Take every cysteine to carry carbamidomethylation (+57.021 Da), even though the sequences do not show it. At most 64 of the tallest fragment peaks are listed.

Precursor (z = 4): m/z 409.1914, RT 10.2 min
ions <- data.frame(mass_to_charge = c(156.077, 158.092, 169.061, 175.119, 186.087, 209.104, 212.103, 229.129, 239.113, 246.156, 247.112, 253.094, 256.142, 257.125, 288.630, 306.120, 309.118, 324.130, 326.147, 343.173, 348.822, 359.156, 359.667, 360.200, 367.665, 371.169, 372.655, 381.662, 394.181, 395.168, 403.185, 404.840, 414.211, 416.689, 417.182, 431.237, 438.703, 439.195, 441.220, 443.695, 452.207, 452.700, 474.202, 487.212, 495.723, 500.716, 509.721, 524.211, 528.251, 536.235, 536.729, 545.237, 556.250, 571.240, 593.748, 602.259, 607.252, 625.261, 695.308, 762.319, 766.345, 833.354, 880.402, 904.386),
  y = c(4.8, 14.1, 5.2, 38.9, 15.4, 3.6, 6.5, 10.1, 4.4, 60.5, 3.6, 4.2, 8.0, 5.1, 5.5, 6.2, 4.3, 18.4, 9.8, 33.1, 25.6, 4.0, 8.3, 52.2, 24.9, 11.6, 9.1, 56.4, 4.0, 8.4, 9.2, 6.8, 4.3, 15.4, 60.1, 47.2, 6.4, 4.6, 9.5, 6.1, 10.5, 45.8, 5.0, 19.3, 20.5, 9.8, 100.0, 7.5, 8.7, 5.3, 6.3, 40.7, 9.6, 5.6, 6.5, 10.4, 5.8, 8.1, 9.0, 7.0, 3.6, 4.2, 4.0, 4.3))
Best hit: ADHAETHAANANANAR [99%]
Matched intensity: 78%
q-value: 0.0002
Protein match: Glycine zipper domain-containing protein (RvY_13337-1, A0A1D1VW31)
Location: 84-99
Protein's organism: Ramazzottius varieornatus
Observed mass: 1632.736 Da
Order not shown by the fragments: A1-H3
What each peak is: 158.092 -> y1-NH3; 169.061 -> b2-H2O; 175.119 -> y1; 186.087 -> AN internal; 209.104 -> HA internal; 229.129 -> y2-NH3; 239.113 -> TH internal; 246.156 -> y2; 253.094 -> DH internal; 257.125 -> AAN internal; 306.120 -> b3-H2O; 324.130 -> b3; 343.173 -> y3-NH3; 360.200 -> y3; 371.169 -> ANAN internal; 372.655 -> b7-H2O++; 381.662 -> b7++; 394.181 -> HAAN internal; 395.168 -> b4; 414.211 -> y4-NH3; 417.182 -> b8++; 431.237 -> y4; 439.195 -> HAET internal; 443.695 -> b9-H2O++; 452.700 -> b9++; 487.212 -> b15+++; 500.716 -> b10-H2O++; 509.721 -> b10++; 524.211 -> b5; 528.251 -> y5-NH3; 536.235 -> b11-H2O++; 536.729 -> b11-NH3++; 545.237 -> b11++; 593.748 -> b12-NH3++; 602.259 -> b12++; 607.252 -> b6-H2O; 625.261 -> b6; 762.319 -> b7; 833.354 -> b8; 904.386 -> b9

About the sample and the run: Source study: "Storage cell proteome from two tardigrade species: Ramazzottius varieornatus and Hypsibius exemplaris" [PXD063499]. Species in the dataset: Ramazzottius varieornatus and Hypsibius exemplaris. Sample conditions: material: storage cells; treatment: starved 48 h. Digestion: trypsin. Instrument: Orbitrap Exploris 480 (fragmentation by HCD).